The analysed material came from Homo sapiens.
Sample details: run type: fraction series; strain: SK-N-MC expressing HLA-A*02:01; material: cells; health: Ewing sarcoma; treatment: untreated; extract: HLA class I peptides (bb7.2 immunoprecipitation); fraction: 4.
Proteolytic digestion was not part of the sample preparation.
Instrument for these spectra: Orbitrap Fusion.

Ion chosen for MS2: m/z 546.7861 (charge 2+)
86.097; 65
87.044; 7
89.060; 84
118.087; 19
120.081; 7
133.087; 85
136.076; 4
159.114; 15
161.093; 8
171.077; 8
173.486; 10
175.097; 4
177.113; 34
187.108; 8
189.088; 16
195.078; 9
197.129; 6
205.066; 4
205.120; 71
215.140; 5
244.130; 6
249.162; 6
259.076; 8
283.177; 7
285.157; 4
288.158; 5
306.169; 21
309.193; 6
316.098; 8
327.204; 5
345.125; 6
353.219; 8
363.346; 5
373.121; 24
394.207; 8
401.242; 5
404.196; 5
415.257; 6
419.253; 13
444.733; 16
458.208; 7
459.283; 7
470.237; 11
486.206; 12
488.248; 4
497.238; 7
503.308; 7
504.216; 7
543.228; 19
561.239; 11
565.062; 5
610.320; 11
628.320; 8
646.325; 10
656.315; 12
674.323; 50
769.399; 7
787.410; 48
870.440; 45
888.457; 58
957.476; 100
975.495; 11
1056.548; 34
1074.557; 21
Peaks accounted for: 118.09 y1 +V, 205.12 y2 +S, 306.17 y3 +T, 419.25 y4 +L, 504.22 b5, 561.24 b6 +G, 674.32 b7 +I, 787.41 b8 +L, 888.46 b9 +T, 975.50 b10 +S, 187.11 y2-H2O, 288.16 y3-H2O, 401.24 y4-H2O, 259.08 b2-H2O, 316.10 b3-H2O, 373.12 b4-H2O, 486.21 b5-H2O, 497.24 b6-CH4SO, 543.23 b6-H2O, 656.32 b7-H2O, 769.40 b8-H2O, 870.44 b9-H2O, 957.48 b10-H2O, 646.33 a7, 161.09 int TS-CO, 171.08 int TS-H2O, 189.09 int TS, 197.13 int LT-H2O, 205.07 int M[Oxidation]G, 215.14 int LT, 285.16 int GGLG, 415.26 int ILTS, 86.10 immonium L/I
Suggested sequence: EM[Oxidation]GGLGILTSV
ID confidence: 0.99
Modified residues: oxidation on M2
Chemical formula: C46H81N11O17S
Intensity explained: 61%
Bonds covered: 6 of 10
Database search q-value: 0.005
Source protein: Histone-lysine N-methyltransferase 2A (KMT2A, Q03164)
Organism: Homo sapiens
Measured neutral mass: 1091.558 Da